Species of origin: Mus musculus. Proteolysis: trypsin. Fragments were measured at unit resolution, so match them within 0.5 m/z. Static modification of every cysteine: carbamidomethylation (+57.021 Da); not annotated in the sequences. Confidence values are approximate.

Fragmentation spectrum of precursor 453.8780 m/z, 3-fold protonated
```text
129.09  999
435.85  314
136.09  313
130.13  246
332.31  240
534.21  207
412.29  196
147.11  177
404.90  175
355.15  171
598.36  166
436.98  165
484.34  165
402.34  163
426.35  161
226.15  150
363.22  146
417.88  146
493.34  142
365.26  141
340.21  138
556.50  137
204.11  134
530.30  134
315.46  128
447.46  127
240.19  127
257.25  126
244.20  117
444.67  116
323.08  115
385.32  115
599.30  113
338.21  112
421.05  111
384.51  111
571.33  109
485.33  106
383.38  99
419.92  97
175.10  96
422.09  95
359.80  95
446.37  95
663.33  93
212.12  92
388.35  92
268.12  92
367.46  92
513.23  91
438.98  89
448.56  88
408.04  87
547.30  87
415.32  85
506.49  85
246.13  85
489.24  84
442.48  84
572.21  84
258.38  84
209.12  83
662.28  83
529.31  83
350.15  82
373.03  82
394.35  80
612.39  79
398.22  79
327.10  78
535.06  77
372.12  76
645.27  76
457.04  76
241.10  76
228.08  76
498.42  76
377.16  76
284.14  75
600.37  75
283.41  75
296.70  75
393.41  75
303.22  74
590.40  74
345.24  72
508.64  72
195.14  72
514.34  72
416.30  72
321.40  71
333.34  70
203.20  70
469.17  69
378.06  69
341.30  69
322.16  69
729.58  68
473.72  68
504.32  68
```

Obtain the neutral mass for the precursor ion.
Take the m/z, subtract 1.00728, multiply what remains by 3, and you get 1358.612 Da.

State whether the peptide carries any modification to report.
Modified: yes (oxidation on M2).

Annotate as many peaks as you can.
[(147.11, "y1"), (204.11, "y2"), (556.50, "y9++"), (663.33, "b5"), (129.09, "y1-H2O"), (645.27, "b5-H2O"), (377.16, "a3"), (332.31, "y3 or b5++"), (534.21, "b4 or y5"), (136.09, "imm(Y)")]

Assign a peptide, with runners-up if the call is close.
TM(ox)REEYSDKGK, probability 0.98

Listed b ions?
b5.

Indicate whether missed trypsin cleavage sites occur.
2 (after R3 and K9).

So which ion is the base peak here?
m/z 129.09 is identified as y1-H2O, representing the last residue (K), charge 1+ after loss of water.

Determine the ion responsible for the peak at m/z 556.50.
m/z 556.50 is identified as y9++, representing the last 9 residues (REEYSDKGK), charge 2+.